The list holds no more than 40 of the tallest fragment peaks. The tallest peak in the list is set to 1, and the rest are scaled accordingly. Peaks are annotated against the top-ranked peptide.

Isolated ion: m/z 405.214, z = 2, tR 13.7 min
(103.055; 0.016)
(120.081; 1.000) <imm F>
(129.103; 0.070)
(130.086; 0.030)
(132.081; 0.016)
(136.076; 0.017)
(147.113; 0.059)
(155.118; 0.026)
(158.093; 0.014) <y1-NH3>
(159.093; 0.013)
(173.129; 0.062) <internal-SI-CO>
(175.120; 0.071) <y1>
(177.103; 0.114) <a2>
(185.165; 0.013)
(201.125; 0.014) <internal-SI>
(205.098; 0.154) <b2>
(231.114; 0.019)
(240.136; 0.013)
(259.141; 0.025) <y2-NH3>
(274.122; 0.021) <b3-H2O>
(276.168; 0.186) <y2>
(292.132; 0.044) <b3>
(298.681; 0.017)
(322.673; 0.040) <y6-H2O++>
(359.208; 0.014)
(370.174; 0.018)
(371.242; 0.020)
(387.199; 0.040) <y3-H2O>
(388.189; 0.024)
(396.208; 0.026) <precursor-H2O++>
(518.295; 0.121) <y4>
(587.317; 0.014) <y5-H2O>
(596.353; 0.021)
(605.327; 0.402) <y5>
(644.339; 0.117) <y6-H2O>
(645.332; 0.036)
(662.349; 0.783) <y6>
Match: FGSIETR
ID confidence: very strong, 99%
Other candidates: none close
Calculated mass: 808.4079 Da; Matched intensity: 88%; Backbone bonds with an ion: 5 of 6; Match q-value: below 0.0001; Protein: Formate dehydrogenase, beta subunit, putative (DVU_2481, Q728X1); Location: 52-58; Taxon: Nitratidesulfovibrio vulgaris; Neutral mass: 808.413 Da; Order taken from the database: I4-E5

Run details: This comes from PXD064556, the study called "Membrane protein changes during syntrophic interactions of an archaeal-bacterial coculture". Organisms in this study: Nitratidesulfovibrio vulgaris str. Hildenborough and Methanococcus maripaludis S2. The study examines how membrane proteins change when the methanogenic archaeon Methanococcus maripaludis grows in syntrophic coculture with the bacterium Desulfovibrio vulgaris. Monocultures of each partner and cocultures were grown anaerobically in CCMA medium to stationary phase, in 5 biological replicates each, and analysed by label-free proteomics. Sample details: material: whole cells; medium: CCMA medium, anaerobic, 37 °C; time: stationary phase. The digest was prepared with trypsin. Which instrument and fragmentation? Orbitrap Exploris 480 and HCD.